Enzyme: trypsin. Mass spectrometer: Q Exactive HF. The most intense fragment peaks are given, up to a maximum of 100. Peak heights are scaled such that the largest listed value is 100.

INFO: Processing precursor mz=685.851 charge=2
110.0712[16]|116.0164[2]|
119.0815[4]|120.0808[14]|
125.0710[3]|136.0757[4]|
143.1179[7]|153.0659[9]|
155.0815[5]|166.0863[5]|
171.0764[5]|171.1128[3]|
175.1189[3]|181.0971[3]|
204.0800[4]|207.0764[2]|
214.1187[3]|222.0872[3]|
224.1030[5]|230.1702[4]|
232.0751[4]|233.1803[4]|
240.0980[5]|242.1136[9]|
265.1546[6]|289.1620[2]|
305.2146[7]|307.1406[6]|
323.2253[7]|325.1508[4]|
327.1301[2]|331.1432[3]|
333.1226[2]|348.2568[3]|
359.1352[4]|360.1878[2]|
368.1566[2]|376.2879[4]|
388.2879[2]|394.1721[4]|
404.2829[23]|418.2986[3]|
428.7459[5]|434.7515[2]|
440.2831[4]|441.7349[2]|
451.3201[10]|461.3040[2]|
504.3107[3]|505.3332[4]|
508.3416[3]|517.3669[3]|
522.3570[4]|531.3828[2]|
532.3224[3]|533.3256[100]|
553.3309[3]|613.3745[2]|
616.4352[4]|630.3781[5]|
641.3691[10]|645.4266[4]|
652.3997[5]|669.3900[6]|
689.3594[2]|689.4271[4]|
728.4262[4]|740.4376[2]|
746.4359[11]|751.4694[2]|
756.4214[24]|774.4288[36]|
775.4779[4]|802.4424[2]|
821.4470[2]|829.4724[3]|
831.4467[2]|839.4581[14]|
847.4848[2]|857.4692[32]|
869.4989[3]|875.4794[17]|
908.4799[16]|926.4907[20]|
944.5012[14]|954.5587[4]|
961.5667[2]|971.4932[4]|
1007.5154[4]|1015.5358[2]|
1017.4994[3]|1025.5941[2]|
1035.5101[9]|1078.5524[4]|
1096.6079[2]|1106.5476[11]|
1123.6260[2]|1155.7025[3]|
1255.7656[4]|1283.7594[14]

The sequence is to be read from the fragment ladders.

In neutral form, the 2+ precursor at m/z 685.851 has a mass of 1369.687 Da.

The b ladder begins at 1.007 (a proton) and is read from the N-terminus:
b1 404.2829: +403.2756 = V with the terminal +304.21
b2 533.3256: +129.0427 = E
b3 630.3781: +97.0525 = P
b5 774.4288: +144.0507 = a gap consistent with G + S
b6 875.4794: +101.0506 = T
b7 1035.5101: +160.0307 = C(+57.02)
b8 1106.5476: +71.0375 = A
Remaining mass between the last b ion and MH+ - H2O: 246.14 = a gap consistent with F + V

So far the sequence reads (+304.21)-VEP(144.0507 Da)TC(+57.02)A(246.14 Da), with masses in place of the unread parts.

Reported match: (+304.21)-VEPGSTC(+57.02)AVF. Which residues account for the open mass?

144.0507 = GS (calculated 144.053)
246.14 = VF (calculated 246.137)
Peptide mass: 1369.687 Da (calculated).

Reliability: 99%
Peak annotations: y1 = 166.0863, y2 = 265.1546, b1 = 404.2829, b2 = 533.3256, b3 = 630.3781, b5 = 774.4288, b6 = 875.4794, b7 = 1035.5101, b8 = 1106.5476, b4-H2O = 669.3900, b5-H2O = 756.4214, b6-H2O = 857.4692, b7-H2O = 1017.4994, a1 = 376.2879, a2 = 505.3332, a5 = 746.4359, a6 = 847.4848, a7 = 1007.5154, a8 = 1078.5524, int AV-CO = 143.1179, int PG = 155.0815, int AV = 171.1128, int C(+57.02)A-CO = 204.0800, int PGS-H2O = 224.1030, int C(+57.02)A = 232.0751, int PGS = 242.1136, int C(+57.02)AV = 331.1432, int TC(+57.02)A = 333.1226, F immonium = 120.0808, whole tag = 305.2146